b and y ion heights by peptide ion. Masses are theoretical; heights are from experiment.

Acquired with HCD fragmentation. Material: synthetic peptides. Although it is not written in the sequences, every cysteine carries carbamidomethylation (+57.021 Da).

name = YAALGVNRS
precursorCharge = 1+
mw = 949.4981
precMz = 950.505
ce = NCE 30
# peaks
235.108 [30] "b2"; 262.151 [10] "y2"
306.145 [90] "b3"; 376.194 [16] "y3"
419.229 [15] "b4"; 476.250 [58] "b5"
532.284 [30] "y5"; 575.319 [39] "b6"
645.368 [13] "y6"; 689.362 [12] "b7"
716.405 [15] "y7"; 787.442 [9] "y8"
845.463 [100] "b8"
$$$$

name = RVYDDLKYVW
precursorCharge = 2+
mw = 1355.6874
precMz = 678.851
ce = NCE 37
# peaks
205.097 [45] "y1"; 304.166 [11] "y2"
527.272 [28] "b8++"; 534.267 [27] "b4"
576.806 [6] "b9++"; 649.294 [100] "b5"
762.378 [61] "b6"; 890.473 [44] "b7"
1053.536 [3] "b8"
$$$$

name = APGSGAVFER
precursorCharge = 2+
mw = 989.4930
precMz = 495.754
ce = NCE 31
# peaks
169.097 [12] "b2"; 175.119 [7] "y1"
226.119 [4] "b3"; 304.162 [2] "y2"
313.151 [3] "b4"; 370.172 [4] "b5"
451.230 [34] "y3"; 460.235 [100] "y9++"
550.298 [12] "y4"; 621.336 [8] "y5"
678.357 [23] "y6"; 765.389 [25] "y7"
822.410 [84] "y8"; 919.463 [7] "y9"
$$$$

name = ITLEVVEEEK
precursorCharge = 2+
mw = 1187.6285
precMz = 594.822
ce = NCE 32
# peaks
147.113 [36] "y1"; 215.139 [92] "b2"
276.155 [16] "y2"; 405.198 [20] "y3"
457.266 [4] "b4"; 534.241 [40] "y4"
633.309 [56] "y5"; 732.377 [84] "y6"
861.420 [80] "y7"; 974.504 [100] "y8"
1075.552 [56] "y9"
$$$$